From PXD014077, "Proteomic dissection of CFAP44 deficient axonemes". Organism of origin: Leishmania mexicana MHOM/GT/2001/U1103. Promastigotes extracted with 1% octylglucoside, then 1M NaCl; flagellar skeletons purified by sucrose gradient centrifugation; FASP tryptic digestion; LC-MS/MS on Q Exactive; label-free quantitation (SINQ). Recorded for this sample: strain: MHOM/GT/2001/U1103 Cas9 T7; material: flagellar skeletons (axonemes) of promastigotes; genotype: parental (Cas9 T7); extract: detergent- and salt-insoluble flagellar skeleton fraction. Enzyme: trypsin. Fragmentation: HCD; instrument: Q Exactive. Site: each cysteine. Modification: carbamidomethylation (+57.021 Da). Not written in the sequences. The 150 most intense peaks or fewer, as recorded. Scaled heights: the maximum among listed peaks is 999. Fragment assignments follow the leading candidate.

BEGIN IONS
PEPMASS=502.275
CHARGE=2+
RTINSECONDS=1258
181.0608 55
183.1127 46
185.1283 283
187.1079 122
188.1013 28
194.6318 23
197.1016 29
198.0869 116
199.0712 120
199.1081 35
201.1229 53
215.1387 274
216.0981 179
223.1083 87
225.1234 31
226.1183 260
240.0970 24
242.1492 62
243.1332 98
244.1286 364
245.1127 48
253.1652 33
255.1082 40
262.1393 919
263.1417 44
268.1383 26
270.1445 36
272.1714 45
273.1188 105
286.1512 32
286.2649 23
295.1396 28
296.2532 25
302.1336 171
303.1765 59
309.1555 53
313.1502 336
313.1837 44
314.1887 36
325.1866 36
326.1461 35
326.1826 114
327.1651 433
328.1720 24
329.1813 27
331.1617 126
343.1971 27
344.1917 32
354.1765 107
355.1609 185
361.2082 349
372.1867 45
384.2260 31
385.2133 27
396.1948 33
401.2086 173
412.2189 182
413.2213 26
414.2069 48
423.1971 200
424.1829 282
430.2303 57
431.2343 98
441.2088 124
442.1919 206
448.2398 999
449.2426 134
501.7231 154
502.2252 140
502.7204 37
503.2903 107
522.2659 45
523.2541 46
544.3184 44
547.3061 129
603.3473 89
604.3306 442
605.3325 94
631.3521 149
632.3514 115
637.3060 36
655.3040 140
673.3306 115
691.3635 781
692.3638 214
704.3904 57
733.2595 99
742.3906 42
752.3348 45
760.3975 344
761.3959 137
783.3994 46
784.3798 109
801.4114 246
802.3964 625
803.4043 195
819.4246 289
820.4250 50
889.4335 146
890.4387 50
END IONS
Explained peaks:
262.1393  y2 +DK
361.2082  y3 +V
448.2398  y4 +S
547.3061  y5 +V
604.3306  y6 +G
691.3635  y7 +S
819.4246  y8 +Q
185.1283  b2 +AI
313.1837  b3 +Q
244.1286  y2-H2O
245.1127  y2-NH3
343.1971  y3-H2O
430.2303  y4-H2O
801.4114  y8-H2O
802.3964  y8-NH3
401.2086  y8-H2O++
187.1079  int. VS
188.1013  int. QS-CO
198.0869  int. QS-H2O
216.0981  int. QS
242.1492  int. IQ
255.1082  int. QSG-H2O
273.1188  int. QSG
302.1336  int. SVD
329.1813  int. IQS
331.1617  int. SGVS
372.1867  int. QSGV
263.1417  y2 iso1
449.2426  y4 iso1
605.3325  y6 iso1
692.3638  y7 iso1
803.4043  y8-NH3 iso1
820.4250  y8 iso1
Top candidate: AIQSGVSVDK
Confidence: confident, 99%
Modifications: none
Elemental formula: C42H74N12O16
Calculated monoisotopic mass: 1002.5346 Da
Share of listed intensity explained: 54%
Bonds covered: 7 of 9
Protein match: Putative 40S ribosomal protein S17 (LMXM_28_2555, E9B078)
Position in protein: 94-103
Precursor neutral mass: 1002.535 Da